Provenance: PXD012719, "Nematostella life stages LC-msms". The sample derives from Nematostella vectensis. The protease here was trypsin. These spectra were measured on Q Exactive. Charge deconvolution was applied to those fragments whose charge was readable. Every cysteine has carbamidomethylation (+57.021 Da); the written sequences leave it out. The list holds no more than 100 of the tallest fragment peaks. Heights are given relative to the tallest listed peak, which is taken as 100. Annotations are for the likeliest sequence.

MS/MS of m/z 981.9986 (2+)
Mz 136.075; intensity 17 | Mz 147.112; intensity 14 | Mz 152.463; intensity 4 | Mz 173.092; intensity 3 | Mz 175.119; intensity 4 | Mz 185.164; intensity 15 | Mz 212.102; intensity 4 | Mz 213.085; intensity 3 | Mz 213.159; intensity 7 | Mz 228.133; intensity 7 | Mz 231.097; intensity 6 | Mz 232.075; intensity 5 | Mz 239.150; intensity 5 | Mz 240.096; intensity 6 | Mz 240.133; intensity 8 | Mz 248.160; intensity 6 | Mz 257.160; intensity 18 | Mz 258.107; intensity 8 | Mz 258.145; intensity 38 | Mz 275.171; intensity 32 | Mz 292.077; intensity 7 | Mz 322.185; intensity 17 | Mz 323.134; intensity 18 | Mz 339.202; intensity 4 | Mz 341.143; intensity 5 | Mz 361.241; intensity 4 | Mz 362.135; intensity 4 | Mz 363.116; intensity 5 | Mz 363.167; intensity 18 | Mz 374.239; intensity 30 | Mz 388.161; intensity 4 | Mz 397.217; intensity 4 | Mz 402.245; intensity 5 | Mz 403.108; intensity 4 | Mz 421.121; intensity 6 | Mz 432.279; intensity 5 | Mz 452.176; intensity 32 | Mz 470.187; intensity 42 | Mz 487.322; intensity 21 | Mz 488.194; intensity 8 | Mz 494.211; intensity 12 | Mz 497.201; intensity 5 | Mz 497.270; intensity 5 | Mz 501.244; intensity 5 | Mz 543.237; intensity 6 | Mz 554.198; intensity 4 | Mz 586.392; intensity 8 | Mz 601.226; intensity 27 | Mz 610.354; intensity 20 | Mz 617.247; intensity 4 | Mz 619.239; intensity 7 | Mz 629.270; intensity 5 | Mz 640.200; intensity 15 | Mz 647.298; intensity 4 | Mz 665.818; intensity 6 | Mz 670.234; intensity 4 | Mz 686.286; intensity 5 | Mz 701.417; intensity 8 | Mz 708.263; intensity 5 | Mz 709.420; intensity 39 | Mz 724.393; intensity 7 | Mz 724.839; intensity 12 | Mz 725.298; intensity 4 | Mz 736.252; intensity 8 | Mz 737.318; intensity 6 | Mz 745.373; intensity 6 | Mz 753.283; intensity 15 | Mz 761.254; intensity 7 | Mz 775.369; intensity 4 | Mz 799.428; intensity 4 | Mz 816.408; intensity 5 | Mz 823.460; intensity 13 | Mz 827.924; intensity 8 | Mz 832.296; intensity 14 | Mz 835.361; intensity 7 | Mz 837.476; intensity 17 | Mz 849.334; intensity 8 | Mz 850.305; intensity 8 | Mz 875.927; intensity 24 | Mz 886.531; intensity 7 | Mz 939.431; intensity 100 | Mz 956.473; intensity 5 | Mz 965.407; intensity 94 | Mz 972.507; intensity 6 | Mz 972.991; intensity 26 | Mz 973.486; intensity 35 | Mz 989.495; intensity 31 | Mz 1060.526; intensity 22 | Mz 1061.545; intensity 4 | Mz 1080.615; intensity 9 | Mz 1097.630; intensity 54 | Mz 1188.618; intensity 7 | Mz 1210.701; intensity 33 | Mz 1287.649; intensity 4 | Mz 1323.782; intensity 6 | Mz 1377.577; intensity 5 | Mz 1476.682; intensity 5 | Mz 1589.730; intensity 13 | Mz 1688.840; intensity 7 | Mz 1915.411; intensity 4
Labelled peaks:
* 147.11 = y1 +K
* 248.16 = y2 +T
* 361.24 = y3 +L
* 432.28 = y4 +A
* 989.50 = y9
* 1060.53 = y10 +A
* 1188.62 = y11 +K
* 875.93 = y16^2+
* 213.16 = b2 +VI
* 647.30 = b6
* 775.37 = b7 +Q
* 745.37 = y7-18
* 956.47 = b9-18
* 185.16 = a2
* 972.99 = precursor-18^2+
* 973.49 = precursor-17^2+
Leading candidate: VISSMEQKAPEEMAALTK - high, 99%
Mods: none; Theoretical neutral mass: 1961.9802 Da; Intensity explained: 17%; Backbone bonds with an ion: 9 of 17; Source protein: 14-3-3 domain-containing protein (NEMVEDRAFT_v1g165473, A7S252); Taxon: Nematostella vectensis; Observed mass: 1961.983 Da; Stretches of unproven order: V1-I2, S3-E6, P10-A14